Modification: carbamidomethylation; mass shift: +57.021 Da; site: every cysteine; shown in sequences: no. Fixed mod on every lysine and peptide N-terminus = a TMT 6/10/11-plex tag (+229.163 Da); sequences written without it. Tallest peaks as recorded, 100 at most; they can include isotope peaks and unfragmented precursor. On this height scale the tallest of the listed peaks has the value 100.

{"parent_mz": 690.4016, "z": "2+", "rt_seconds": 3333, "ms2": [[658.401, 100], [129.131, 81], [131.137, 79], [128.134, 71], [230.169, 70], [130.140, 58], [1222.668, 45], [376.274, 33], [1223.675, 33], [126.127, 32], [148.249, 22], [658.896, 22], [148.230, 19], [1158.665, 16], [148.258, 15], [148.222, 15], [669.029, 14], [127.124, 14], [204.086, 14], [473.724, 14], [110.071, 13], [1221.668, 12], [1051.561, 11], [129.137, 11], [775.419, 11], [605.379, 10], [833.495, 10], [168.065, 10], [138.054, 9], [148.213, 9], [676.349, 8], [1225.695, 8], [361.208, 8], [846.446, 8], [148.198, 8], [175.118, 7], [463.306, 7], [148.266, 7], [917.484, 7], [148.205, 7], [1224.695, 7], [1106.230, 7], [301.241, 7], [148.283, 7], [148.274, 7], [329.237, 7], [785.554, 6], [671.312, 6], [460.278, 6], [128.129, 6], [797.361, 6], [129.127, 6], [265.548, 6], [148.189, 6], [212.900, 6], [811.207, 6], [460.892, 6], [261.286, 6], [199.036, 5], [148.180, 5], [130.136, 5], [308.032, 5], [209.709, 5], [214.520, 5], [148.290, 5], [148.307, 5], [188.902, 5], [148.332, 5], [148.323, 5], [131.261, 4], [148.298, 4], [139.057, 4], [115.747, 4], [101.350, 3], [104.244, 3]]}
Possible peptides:
* VSMEVAASK [high, 99%]
Mods: only the fixed ones; Formula: C54[13C]8H108N12[15N]2O18S; Precursor error: -0.7 ppm; Intensity explained: 48%; Backbone bonds with an ion: 6 of 8; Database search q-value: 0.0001; Protein match: Phospholipid/glycerol acyltransferase domain-containing protein (AGPAT3, A0ABI7XNE8); Taxon: Felis catus; Measured neutral mass: 1378.789 Da; Order not shown by the fragments: S2-M3
Assignments:
126.127,reporter ion
127.124,reporter ion
128.129,reporter ion
128.134,reporter ion
129.127,reporter ion
129.131,reporter ion
129.137,reporter ion
130.136,reporter ion
130.140,reporter ion
131.137,reporter ion
230.169,tag ion
301.241,a1
329.237,b1
376.274,y1
463.306,y2
605.379,y4
676.349,b4
775.419,b5
833.495,y6
917.484,b7
1051.561,y8

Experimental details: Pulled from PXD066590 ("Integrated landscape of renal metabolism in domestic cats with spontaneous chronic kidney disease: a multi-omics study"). The sample was sourced from Felis catus. Experimental condition: material: kidney cortex. Digestion: trypsin. Instrument of acquisition: Orbitrap Fusion Lumos.